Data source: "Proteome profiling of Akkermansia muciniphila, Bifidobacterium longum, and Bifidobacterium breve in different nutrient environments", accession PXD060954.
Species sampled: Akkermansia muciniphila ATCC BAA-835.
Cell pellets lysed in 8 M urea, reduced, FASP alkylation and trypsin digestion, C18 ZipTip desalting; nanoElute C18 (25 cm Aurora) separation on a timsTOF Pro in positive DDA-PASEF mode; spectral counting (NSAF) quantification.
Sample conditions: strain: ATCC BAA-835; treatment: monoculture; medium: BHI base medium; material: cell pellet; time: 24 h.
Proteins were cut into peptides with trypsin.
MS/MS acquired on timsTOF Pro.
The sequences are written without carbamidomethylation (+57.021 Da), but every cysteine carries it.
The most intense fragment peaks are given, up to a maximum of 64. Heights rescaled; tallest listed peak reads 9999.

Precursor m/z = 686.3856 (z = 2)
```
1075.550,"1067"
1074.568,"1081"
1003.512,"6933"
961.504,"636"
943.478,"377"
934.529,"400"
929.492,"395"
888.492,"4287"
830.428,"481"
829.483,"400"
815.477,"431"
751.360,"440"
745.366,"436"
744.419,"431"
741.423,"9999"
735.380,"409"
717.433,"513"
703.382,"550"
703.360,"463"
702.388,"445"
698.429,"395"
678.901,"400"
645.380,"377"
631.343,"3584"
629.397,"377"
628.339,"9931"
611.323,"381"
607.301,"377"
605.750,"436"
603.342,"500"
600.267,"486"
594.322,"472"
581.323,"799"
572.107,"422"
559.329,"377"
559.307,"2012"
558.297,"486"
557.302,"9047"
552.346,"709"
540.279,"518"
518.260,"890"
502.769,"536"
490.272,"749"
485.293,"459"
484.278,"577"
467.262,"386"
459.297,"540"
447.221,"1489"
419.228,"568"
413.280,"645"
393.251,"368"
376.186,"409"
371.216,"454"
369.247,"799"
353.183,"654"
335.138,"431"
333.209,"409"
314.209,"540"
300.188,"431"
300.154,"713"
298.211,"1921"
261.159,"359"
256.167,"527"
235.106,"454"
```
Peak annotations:
256.167: int(ALA)
261.159: int(FI)
298.211: b3
300.154: int(LAD)
369.247: b4
371.216: y7^2
376.186: int(DFI)
447.221: int(LADF)
484.278: b5
540.279: y5-NH3
557.302: y5
594.322: y11^2
628.339: y6
631.343: b6
741.423: y7
744.419: b7
888.492: y8
1003.512: y9
1074.568: y10
Peptide: LALADFIAPEGVR, high
Modifications: none
Molecular formula: C63H102N16O18
Calculated monoisotopic mass: 1370.7558 Da
Precursor mass error: +0.6 ppm
Intensity explained: 69%
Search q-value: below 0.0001
Protein: Methionine synthase (Amuc_1961, B2UNQ8)
Neutral mass: 1370.757 Da
Residues the ladder does not order: L1-A2, P9-R13